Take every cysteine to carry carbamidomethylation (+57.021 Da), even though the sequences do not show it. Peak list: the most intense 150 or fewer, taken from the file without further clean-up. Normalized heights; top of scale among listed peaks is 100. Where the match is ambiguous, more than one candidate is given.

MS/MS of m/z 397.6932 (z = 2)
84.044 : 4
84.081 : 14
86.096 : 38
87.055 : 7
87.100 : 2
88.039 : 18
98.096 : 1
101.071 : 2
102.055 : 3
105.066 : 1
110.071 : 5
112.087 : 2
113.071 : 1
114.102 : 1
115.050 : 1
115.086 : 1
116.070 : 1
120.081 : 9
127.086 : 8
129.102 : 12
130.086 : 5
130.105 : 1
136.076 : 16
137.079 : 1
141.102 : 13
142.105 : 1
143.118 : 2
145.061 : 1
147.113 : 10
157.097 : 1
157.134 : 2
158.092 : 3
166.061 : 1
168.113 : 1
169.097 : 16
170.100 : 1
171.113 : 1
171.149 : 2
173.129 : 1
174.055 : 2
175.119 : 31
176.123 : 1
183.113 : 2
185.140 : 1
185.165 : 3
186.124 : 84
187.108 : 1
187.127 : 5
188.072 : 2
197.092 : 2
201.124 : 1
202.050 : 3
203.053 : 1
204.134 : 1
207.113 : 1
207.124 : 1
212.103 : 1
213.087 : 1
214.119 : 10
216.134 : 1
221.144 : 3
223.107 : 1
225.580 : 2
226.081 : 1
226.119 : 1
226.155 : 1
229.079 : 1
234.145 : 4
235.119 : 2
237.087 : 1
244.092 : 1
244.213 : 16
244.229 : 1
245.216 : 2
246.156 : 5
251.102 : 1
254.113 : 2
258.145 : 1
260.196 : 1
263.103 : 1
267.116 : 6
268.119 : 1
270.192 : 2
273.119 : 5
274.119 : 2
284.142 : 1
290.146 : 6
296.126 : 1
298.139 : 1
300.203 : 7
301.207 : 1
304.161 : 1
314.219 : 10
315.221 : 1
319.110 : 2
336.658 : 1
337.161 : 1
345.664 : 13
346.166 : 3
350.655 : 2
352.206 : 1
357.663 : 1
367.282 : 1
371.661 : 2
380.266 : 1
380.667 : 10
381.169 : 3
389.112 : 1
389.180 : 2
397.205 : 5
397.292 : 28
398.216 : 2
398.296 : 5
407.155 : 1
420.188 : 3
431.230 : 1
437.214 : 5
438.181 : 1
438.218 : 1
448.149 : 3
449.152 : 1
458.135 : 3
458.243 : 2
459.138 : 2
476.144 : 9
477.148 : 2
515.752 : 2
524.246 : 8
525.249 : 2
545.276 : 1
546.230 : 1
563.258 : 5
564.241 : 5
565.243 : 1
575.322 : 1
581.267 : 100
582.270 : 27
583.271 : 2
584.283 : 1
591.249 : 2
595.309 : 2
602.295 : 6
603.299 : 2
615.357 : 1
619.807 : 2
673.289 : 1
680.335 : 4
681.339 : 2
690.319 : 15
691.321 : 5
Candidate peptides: {"NVGSFDR": 0.99}
Modified residues: none; Formula: C33H51N11O12; Calculated mass: 793.3719 Da; Protein: Uncharacterized protein (EHI_044360, C4M783); Position in protein: 173-179; Species: Entamoeba histolytica; Neutral mass: 793.372 Da; Residues whose order the peaks leave open: none
Identified fragments: y1 (175.119) | y2 (290.146) | y3 (437.214) | y4 (524.246) | y5 (581.267) | y6 (680.335) | b2 (214.119) | y1-NH3 (158.092) | y2-NH3 (273.119) | y3-NH3 (420.188) | y5-H2O (563.258) | y5-NH3 (564.241) | b2-NH3 (197.092) | b3-NH3 (254.113) | a1 (87.055) | a2 (186.124) | prec-NH3++ (389.180) | internal-VG-CO (129.102) | internal-GS (145.061) | internal-VG (157.097) | internal-FD (263.103) | internal-GSFD (407.155) | D immonium (88.039) | R-NH3 immonium (112.087) | F immonium (120.081) | internal-VG-CO 13C (130.105) | y1 13C (176.123) | a2 13C (187.127) | y3 13C (438.218) | y4 13C (525.249) | y5-NH3 13C (565.243) | y5 13C (582.270) | y5 13C2 (583.271) | y6 13C (681.339)

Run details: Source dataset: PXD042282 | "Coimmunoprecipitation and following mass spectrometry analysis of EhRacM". In terms of species, the sample is from Entamoeba histolytica HM-1:IMSS. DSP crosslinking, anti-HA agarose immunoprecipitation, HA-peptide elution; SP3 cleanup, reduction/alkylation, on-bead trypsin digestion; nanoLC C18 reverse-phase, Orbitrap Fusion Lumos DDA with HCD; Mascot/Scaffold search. Sample conditions: strain: HM-1:IMSS; material: trophozoites; genotype: empty vector (pEhEx-HA mock); treatment: DSP crosslinking; medium: BIS medium; extract: anti-HA co-immunoprecipitation eluate. The peptides result from digestion with trypsin. Acquisition was done on Orbitrap Fusion Lumos.